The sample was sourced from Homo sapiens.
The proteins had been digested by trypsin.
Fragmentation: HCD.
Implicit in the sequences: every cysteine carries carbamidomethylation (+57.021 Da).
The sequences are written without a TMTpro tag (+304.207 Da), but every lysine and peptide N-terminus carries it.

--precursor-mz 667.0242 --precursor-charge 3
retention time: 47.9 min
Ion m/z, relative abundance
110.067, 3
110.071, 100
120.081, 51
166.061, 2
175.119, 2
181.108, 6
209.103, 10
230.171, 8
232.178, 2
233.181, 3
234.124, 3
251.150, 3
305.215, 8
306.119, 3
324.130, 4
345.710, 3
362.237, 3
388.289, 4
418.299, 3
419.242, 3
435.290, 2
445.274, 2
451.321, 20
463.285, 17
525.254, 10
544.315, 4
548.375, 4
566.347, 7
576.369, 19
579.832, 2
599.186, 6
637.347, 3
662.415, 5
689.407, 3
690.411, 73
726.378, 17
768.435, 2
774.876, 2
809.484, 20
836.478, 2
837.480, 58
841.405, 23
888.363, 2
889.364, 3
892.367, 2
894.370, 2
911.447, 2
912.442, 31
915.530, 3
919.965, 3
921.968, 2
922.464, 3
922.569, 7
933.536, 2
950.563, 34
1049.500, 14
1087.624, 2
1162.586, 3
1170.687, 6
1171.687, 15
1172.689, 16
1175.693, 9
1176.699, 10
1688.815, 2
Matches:
1. GTINFLHADCDK (confidence 99%)
Formula: C75[13C]14H141N19[15N]4O26S | Share of listed intensity explained: 81% | Backbone bonds with an ion: 11 of 11 | Organism: Homo sapiens | Measured neutral mass: 1998.051 Da | Order taken from the database: none
Peak labels:
y1 +K	451.321
y2 +D	566.347
y3 +C	726.378
y4 +D	841.405
y5 +A	912.442
y6 +H	1049.500
y6(2+)	525.254
y7 +L	1162.586
b1 +G	362.237
b2 +T	463.285
b3 +I	576.369
b4 +N	690.411
b5 +F	837.480
b6 +L	950.563
b7 +H	1087.624
b7(2+)	544.315
b8(2+) +A	579.832
b9(2+) +D	637.347
b11(2+) +CD	774.876
b2-H2O	445.274
b6-NH3	933.536
a2	435.290
a3	548.375
a4	662.415
a5	809.484
a6	922.569
HA-CO internal	181.108
HA internal	209.103
LH internal	251.150
HAD internal	324.130
imm H	110.071
imm F	120.081
cleaved tag	305.215